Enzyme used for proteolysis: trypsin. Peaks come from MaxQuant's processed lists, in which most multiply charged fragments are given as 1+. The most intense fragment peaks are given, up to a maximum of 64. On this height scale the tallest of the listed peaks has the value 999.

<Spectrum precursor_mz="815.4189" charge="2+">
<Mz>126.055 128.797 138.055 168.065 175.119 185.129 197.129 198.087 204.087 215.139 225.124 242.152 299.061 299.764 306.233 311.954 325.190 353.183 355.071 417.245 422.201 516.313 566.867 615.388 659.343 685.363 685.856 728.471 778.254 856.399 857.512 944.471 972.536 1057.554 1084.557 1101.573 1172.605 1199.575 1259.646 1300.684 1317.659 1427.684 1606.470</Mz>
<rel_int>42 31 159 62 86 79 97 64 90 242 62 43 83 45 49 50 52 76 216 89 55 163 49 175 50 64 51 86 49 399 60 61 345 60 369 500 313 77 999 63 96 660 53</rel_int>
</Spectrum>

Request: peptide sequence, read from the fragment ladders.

The precursor m/z of 815.4189 at charge 2+ translates to a neutral mass of 1628.823 Da.

Reading from the C-terminal end, the y series starts at water plus a proton (19.018):
y1 175.119: +156.101 = R
y3 417.245: +242.126 = possibly E + L/I, or K + N
y4 516.313: +99.068 = V
y5 615.388: +99.075 = V
y6 728.471: +113.083 = L/I
y7 857.512: +129.041 = E
y8 972.536: +115.024 = D
y9 1101.573: +129.037 = E
y10 1172.605: +71.032 = A
y11 1259.646: +87.041 = S
Going from the last y ion to the whole peptide (MH+): 370.18 = a gap that this step does not resolve

What the steps support is <gap 370.18>SAEDELVV<gap 242.126>R; they leave the rest open. L is written for L/I.

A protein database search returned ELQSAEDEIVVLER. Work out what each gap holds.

ELQ weighs 370.185, for the gap of 370.18.
LE weighs 242.127, for the gap of 242.126.
Whole peptide: calculated 1628.826 Da, measured 1628.823.

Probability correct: 99%
Assignments: y11 (1259.646) | y9 (1101.573) | y9-NH3 (1084.557) | y8 (972.536) | y10 (1172.605) | a2 (215.139) | y5 (615.388) | y4 (516.313) | y3 (417.245) | y1 (175.119) | y6 (728.471) | b3-H2O (353.183) | y12-H2O++ (685.363) | b2-H2O (225.124) | y7 (857.512) | y12-NH3++ (685.856)